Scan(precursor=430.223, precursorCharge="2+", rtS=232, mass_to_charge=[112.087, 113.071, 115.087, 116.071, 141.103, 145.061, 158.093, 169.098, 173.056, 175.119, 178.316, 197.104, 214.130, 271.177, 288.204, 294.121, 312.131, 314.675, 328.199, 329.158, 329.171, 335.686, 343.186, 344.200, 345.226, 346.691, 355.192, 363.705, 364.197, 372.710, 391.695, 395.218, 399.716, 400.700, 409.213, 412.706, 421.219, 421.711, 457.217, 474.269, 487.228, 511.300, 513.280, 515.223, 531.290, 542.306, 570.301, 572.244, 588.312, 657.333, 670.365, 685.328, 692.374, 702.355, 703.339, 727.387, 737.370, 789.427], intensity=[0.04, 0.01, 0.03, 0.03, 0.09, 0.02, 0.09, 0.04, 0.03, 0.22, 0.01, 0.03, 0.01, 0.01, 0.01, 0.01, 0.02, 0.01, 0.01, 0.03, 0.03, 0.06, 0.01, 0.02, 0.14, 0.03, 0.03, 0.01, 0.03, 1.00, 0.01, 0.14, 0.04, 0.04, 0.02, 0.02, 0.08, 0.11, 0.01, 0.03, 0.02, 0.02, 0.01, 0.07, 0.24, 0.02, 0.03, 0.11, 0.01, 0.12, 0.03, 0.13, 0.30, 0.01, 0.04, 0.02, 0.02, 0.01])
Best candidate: DGRGEGLR [99%]
PTMs: none
Calculated mass: 858.4308 Da
Explained intensity: 71%
Backbone bonds with an ion: 7 of 7
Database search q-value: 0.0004
Protein match: Inter-alpha-trypsin inhibitor heavy chain H4 (ITIH4, Q14624)
Position in protein: 851-858
Organism: Homo sapiens
Order not shown by the fragments: none
Fragment assignments: 372.710 [y7^2], 531.290 [y5], 175.119 [y1], 345.226 [y3], 685.328 [b7], 657.333 [a7], 421.711 [precursor-NH3^2], 572.244 [b6], 158.093 [y1-NH3], 421.219 [precursor-H2O^2], 515.223 [b5], 335.686 [y6-NH3^2], 112.087 [imm. R-NH3], 329.158 [b3], 173.056 [b2], 474.269 [y4], 670.365 [y6-NH3], 364.197 [y7-NH3^2], 312.131 [b3-NH3], 145.061 [a2], 487.228 [a5], 727.387 [y7-NH3], 344.200 [y6^2], 363.705 [y7-H2O^2], 513.280 [y5-H2O], 328.199 [y3-NH3], 288.204 [y2], 271.177 [y2-NH3], 214.130 [internal GR]

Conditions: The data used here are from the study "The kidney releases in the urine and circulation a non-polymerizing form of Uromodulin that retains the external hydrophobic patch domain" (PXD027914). The biological material was derived from Homo sapiens. Sample conditions: method: Orbitrap Fusion Lumos, chymotrypsin digest, EThcD. The peptides result from digestion with chymotrypsin. MS2 fragmentation method: HCD.